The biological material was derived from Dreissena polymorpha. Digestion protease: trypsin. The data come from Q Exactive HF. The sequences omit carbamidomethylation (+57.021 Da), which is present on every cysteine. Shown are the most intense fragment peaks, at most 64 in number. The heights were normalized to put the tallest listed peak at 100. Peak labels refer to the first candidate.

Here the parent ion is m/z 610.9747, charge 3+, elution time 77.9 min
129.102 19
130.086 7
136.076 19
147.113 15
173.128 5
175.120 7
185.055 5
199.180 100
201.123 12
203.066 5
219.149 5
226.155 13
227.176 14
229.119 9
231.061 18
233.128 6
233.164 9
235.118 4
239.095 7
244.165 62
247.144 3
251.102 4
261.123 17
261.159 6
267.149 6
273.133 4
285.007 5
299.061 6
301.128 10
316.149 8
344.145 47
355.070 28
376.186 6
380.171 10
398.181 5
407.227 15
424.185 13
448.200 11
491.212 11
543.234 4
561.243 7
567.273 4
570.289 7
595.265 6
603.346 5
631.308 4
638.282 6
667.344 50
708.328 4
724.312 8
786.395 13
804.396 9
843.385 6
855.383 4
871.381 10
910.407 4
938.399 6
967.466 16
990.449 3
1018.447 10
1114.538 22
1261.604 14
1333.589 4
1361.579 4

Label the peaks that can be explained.
  129.102 y1-H2O
  130.086 y1-NH3
  136.076 immonium Y
  147.113 y1
  199.180 a2
  201.123 int ID-CO
  203.066 int DD-CO
  226.155 y2-H2O
  227.176 b2
  229.119 int ID
  231.061 int DD
  233.128 int PY-CO
  233.164 int LF-CO
  235.118 int HP
  244.165 y2
  261.123 int PY
  261.159 int LF
  273.133 int YH-CO
  301.128 int YH
  344.145 int IDD
  376.186 int DLF
  398.181 int YHP
  407.227 y3
  424.185 int PYY
  448.200 int FYH
  491.212 int DDLF
  561.243 int YHPY
  570.289 y4
  595.265 int FFYH
  631.308 b10^2+
  667.344 y5
  804.396 y6
  967.466 y7
  1114.538 y8
  1261.604 b10

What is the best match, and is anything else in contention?
LIDDLFFYHPYYPK - confident